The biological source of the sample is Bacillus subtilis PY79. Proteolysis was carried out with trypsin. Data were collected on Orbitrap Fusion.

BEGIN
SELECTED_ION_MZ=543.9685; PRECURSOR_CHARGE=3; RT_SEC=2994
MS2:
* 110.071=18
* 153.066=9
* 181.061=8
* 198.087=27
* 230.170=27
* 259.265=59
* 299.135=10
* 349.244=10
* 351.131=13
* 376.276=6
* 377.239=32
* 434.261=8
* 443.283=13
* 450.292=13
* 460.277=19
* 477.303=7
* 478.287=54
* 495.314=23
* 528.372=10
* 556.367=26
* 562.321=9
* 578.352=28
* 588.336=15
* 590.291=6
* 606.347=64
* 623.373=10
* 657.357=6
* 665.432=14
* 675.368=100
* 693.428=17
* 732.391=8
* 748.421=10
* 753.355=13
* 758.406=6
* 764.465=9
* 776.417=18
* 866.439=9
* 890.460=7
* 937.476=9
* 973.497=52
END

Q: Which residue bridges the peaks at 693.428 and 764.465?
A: Observed 71.037, residue mass 71.037, matched to alanine (A).

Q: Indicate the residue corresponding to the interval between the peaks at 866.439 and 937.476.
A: A difference of 71.037 is observed; it matches alanine (A), residue mass 71.037.

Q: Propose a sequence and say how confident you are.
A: [+229.1629]-VNLHAIYAETNR
Estimated probability: 99%

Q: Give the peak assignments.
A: 110.071 [imm. H]; 230.170 [tag ion]; 443.283 [b2]; 528.372 [a3]; 556.367 [b3]; 590.291 [y5]; 665.432 [a4]; 693.428 [b4]; 753.355 [y6]; 764.465 [b5]; 866.439 [y7]; 937.476 [y8]

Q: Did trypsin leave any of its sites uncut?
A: The peptide contains none.

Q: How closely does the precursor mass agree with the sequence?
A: The calculated m/z is 543.9685, so the error is 0.0 ppm.

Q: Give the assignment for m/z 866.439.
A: The ion at m/z 866.439 is y7, corresponding to the last 7 residues (IYAETNR), charge 1+.